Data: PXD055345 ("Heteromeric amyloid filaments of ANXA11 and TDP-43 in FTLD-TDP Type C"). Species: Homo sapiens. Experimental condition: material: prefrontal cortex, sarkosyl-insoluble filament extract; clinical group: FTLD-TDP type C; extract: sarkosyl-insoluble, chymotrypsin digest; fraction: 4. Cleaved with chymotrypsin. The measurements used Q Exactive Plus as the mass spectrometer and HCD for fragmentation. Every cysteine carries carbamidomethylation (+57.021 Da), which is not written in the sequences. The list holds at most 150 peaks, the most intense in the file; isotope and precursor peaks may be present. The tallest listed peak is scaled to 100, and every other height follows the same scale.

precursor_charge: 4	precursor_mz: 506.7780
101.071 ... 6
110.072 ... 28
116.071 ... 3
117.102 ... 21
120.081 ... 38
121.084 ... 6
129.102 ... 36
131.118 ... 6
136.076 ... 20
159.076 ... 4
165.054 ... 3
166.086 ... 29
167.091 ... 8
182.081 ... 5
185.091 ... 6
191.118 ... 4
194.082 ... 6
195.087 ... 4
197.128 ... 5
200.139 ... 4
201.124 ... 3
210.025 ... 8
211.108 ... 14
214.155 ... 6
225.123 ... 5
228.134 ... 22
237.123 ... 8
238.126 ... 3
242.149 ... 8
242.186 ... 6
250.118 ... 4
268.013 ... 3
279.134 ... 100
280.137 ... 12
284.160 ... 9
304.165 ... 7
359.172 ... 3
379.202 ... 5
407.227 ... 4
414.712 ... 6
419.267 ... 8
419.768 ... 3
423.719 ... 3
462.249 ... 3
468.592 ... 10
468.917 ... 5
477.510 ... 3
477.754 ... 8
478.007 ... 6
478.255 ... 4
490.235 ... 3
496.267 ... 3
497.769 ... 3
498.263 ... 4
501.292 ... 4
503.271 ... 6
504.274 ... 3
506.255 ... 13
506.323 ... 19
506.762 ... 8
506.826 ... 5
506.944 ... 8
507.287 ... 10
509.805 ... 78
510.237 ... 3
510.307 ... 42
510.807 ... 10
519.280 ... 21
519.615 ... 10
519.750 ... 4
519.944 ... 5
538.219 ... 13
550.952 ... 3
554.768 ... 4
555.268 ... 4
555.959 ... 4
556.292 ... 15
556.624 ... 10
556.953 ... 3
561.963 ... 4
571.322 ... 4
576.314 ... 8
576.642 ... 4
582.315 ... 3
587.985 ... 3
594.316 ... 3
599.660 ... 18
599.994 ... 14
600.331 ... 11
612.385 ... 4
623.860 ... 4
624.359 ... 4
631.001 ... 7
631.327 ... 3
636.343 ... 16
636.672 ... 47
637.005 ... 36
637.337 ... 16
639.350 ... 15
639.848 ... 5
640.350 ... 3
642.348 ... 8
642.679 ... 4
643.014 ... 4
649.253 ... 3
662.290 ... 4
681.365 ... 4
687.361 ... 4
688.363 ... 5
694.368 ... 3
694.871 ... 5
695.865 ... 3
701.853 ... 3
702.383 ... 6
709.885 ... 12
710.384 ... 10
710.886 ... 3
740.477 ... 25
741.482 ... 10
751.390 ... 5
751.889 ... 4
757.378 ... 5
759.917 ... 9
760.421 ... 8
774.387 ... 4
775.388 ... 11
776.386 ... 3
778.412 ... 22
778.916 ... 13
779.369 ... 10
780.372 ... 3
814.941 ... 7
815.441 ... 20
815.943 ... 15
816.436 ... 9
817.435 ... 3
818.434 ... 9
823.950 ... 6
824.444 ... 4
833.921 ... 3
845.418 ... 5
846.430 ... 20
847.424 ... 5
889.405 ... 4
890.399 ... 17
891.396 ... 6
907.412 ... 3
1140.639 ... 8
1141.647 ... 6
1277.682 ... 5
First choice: VQLQHGDIDKRVEVKPY
Match confidence: 99%
Modified residues: none
Molecular formula: C90H146N26O27
Mass error: -1.1 ppm
Share of listed intensity explained: 36%
Protein match: Cytoplasmic polyadenylation element-binding protein 2 (CPEB2, Q7Z5Q1)
Position in protein: 504-520
Taxon: Homo sapiens
Observed mass: 2023.083 Da
Residues the ladder does not order: I8-D9, K10-V14
What each peak is: y1 (182.081), y2 (279.134), y3 (407.227), y8^2 (509.805), y10^2 (623.860), y11^2 (681.365), y12^2 (709.885), y13^2 (778.412), y13^3 (519.280), y14^3 (561.963), y15^3 (599.660), y16^3 (642.348), b2 (228.134), y8-NH3^2 (501.292), y14-NH3^2 (833.921), b2-NH3 (211.108), b13-NH3^2 (751.390), a2 (200.139), Imm-Q (101.071), Imm-H (110.072), Imm-Y (136.076), y2+i (280.137), y8^2+i (510.307), y8^2+2i (510.807), y13^3+i (519.615), y15^3+i (599.994), y15^3+2i (600.331), y10^2+i (624.359), y16^3+i (642.679), y16^3+2i (643.014), y12^2+i (710.384), y12^2+2i (710.886), b13-NH3^2+i (751.889), y13^2+i (778.916)